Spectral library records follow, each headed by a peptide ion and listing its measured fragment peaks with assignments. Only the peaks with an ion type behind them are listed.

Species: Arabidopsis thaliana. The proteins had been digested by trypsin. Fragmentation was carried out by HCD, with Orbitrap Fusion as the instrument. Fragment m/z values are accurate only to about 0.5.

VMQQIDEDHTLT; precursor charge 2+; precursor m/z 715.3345
203.1(100) a2
231.2(35) b2
359.2(33) b3
453.3(23) y4-H2O
469.3(12) b4-H2O
471.4(23) y4
487.3(24) b4
568.4(13) y5-H2O
586.5(20) y5
600.5(15) b5
697.3(12) b6-H2O or y6-H2O
830.5(54) y7
831.5(22) y7 isotope
943.6(50) y8
944.8(24) y8 isotope
1053.6(18) y9-H2O
1071.7(27) y9
1072.8(16) y9 isotope
Est. probability: 99%

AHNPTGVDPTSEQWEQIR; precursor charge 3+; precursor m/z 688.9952
209.1(73) b2
323.2(50) b3
399.4(15) y3-NH3
416.3(32) y3
530.4(20) b11-H2O^2
545.3(71) y4
546.4(30) y4 isotope
578.4(19) b6
637.7(46) y10^2
677.5(48) b7
678.4(16) b7 isotope
731.6(100) y5
732.5(44) y5 isotope
792.6(82) b8
793.6(40) b8 isotope
859.6(71) y6
860.8(36) y6 isotope
988.7(41) y7
1059.6(19) b11-H2O
1075.8(69) y8
1076.8(35) y8 isotope
1176.6(21) y9
Est. probability: 99%

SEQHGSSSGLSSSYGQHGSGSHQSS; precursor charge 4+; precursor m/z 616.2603
411.6(41) y12^3
482.2(18) b4
486.0(27) b10^2
529.4(15) b11^2
609.4(18) b6-NH3
642.3(16) y20^3
660.1(94) y13^2
703.6(78) y14^2
713.4(14) b7
746.9(100) y15^2
803.7(32) y16^2
839.5(70) b9-H2O
840.5(27) b9-H2O isotope
857.5(80) b9
883.6(29) y9
970.6(28) b10
971.7(21) b10 isotope
Est. probability: 99%

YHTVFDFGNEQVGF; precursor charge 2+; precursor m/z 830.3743
223.1(78) y2
301.1(100) b2
384.2(27) b3-H2O
432.2(29) y4-H2O
483.3(36) b4-H2O
501.2(26) b4
605.9(36) b10^2
745.4(24) b6-H2O
763.4(73) b6
764.3(27) b6 isotope
821.3(37) precursor-H2O^2
892.4(29) b7-H2O
910.5(64) b7
967.5(29) b8
1081.6(66) b9
1082.6(53) b9 isotope
1210.7(58) b10
1211.8(35) b10 isotope
1338.8(41) b11
1339.6(42) b11 isotope
Est. probability: 99%

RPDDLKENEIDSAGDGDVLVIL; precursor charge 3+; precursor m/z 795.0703
245.2(22) y2
369.2(6) b3
484.2(10) b4
580.2(6) b5-NH3
597.4(13) b5
663.6(12) b11^2
725.5(6) b6
742.4(10) b13^2
819.9(11) b15-NH3^2 or b15-H2O^2
828.8(12) b15^2
854.5(7) b7
914.6(100) b17^2
941.6(5) y18-H2O^2
950.6(23) y18^2 or b8-H2O
955.4(14) b18-H2O^2 or b18-NH3^2
964.0(35) b18^2
1011.7(10) b19-H2O^2
1021.0(37) b19^2
1070.3(9) b20^2
1325.8(6) b11
1326.9(6) b11 isotope
Est. probability: 99%